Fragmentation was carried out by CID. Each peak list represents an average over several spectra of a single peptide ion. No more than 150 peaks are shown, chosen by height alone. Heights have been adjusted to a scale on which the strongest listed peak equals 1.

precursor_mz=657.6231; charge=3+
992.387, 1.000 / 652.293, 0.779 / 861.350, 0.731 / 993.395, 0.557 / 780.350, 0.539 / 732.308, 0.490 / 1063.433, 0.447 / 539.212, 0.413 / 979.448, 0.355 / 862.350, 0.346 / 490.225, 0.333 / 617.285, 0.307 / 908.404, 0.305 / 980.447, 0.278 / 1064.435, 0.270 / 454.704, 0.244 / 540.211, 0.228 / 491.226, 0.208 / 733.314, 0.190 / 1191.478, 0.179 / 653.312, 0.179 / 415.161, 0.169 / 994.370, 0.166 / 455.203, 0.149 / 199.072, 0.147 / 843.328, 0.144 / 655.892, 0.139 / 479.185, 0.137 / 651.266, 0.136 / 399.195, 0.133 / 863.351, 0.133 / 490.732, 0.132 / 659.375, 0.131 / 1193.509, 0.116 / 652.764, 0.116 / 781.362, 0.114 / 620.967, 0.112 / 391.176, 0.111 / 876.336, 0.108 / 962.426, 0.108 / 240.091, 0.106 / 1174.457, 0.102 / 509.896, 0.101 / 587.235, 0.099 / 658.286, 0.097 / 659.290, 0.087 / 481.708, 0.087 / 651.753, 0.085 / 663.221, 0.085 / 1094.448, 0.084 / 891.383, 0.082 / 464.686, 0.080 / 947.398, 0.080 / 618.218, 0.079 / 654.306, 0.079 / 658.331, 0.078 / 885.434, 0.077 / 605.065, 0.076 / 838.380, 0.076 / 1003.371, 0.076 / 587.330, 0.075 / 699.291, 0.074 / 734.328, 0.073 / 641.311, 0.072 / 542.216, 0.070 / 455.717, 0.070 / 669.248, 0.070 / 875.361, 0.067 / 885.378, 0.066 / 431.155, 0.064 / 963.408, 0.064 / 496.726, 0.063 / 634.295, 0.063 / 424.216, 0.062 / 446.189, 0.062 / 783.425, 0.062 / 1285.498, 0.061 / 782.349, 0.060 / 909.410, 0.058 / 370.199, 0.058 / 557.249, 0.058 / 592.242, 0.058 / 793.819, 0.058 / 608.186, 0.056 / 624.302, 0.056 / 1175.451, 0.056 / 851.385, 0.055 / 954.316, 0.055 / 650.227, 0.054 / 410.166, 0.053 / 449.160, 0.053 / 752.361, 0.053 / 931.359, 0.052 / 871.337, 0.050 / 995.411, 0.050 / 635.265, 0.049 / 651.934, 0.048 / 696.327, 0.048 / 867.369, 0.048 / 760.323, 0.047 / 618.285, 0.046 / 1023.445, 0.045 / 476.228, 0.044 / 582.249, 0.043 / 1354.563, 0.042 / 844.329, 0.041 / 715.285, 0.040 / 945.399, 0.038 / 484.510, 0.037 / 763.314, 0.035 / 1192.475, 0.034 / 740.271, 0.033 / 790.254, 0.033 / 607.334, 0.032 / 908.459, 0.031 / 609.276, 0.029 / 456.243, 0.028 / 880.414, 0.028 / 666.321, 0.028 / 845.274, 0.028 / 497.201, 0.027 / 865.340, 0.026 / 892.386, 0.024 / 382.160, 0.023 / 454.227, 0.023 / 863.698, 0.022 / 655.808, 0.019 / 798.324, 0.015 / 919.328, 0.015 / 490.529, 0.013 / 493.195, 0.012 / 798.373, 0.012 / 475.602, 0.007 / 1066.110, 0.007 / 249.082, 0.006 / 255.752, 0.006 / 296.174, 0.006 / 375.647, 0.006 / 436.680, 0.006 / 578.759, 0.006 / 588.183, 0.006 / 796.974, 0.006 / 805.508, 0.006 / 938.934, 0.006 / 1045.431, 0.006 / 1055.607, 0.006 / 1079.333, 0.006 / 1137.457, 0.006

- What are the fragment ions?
  - int. IQQ, 370.199
- b7-NH3 2+, 382.160
- b4, 410.166
- b8-NH3 2+, 446.189
- y4, 454.227
- b8 2+, 454.704
- b8 2+ M+1, 455.203
- b9-NH3 2+, 481.708
- b9 2+, 490.225
- b9 2+ M+1, 490.732
- b5, 539.212
- b5 M+1, 540.211
- y10-H2O 2+, 587.235
- y5, 617.285
- y5 M+1, 618.285
- a6, 624.302
- b6-NH3, 635.265
- y11-H2O 2+, 651.266
- y11-NH3 2+, 651.753
- parent-NH3 3+, 651.934
- b6, 652.293
- y6-NH3, 715.285
- y6, 732.308
- y6 M+1, 733.314
- y6 M+2, 734.328
- a7, 752.361
- b7, 780.350
- b7 M+1, 781.362
- b14-H2O 2+, 793.819
- y7-H2O, 843.328
- y7-H2O M+1, 844.329
- y7, 861.350
- y7 M+1, 862.350
- y7 M+2, 863.351
- a8, 880.414
- y15 2+, 885.378
- b8-NH3, 891.383
- b8-NH3 M+1, 892.386
- b8, 908.404
- b8 M+1, 909.410
- b9-NH3, 962.426
- b9, 979.448
- b9 M+1, 980.447
- y8, 992.387
- y8 M+1, 993.395
- y9, 1063.433
- y9 M+1, 1064.435
- y10-NH3, 1174.457
- y10-NH3 M+1, 1175.451
- y10, 1191.478
- y10 M+1, 1192.475
- b12, 1354.563

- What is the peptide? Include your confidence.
  NSHAEIQQAMEDYSYGK [very strong]